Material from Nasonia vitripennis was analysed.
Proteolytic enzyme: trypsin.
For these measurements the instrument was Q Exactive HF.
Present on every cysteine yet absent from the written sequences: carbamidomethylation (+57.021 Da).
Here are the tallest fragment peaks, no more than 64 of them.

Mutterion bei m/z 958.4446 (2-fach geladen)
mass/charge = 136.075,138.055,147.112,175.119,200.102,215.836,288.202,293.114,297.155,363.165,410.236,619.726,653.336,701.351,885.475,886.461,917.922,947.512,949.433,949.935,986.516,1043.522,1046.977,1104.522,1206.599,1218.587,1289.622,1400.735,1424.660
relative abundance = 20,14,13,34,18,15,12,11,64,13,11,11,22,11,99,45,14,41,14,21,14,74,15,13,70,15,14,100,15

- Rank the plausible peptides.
  QAYEAM[Oxidation]YGTPLEEELR (prob. 0.99)

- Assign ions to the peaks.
  885.48,y7
1043.52,y9
1206.60,y10
175.12,y1
949.94,precursor-NH3(2+)
136.08,immonium Y
200.10,b2
1424.66,y12
986.52,y8
949.43,precursor-H2O(2+)
363.17,b3
288.20,y2
293.11,int YE